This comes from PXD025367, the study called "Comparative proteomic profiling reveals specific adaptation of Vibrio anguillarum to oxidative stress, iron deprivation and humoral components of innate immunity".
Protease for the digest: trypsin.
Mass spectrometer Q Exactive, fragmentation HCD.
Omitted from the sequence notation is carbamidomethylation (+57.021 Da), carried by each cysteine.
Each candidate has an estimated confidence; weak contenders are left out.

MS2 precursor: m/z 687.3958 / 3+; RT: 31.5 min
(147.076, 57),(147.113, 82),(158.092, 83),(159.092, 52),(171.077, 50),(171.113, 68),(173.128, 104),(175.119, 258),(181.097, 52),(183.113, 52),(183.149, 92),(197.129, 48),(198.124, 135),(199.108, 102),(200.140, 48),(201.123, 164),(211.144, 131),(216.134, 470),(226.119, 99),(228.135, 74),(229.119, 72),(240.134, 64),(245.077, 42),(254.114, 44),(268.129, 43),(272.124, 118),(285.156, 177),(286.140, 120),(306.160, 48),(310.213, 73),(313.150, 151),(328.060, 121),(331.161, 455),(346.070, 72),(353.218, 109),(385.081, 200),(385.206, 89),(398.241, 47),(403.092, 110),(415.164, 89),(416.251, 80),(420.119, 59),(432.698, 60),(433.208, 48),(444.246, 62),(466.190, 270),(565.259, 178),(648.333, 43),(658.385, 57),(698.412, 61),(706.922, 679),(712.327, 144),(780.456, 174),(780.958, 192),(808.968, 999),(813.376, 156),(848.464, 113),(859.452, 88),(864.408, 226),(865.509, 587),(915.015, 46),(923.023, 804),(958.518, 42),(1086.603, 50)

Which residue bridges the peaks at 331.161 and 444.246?
Between the peaks lies a gap of 113.085, matching leucine or isoleucine (L/I), for which the residue mass is 113.084.

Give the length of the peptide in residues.
19 residues long.

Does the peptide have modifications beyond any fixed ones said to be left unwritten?
No, none to report.

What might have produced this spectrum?
SKDIGFPLVVRPSYVLGGR
Posterior probability: 99%

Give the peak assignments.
{"y15²⁺": 808.968, "y17²⁺": 923.023, "y13²⁺": 706.922, "y16²⁺": 865.509, "b2": 216.134, "b3": 331.161, "y1": 175.119, "y14²⁺ iso1": 780.958, "y14²⁺": 780.456, "DI-CO internal": 201.123, "b3-H2O": 313.150, "b2-H2O": 198.124, "PL internal": 211.144, "DIG internal": 286.140, "y8": 848.464, "b2-NH3": 199.108, "PL-CO internal": 183.149, "y1-NH3": 158.092, "a4": 416.251, "LGG internal": 228.135, "PLV internal": 310.213, "DI internal": 229.119, "IG internal": 171.113, "b4": 444.246, "y13-NH3²⁺": 698.412, "y18³⁺": 658.385, "y10-NH3": 1086.603, "DIGF internal": 433.208, "b17²⁺": 915.015, "b6": 648.333}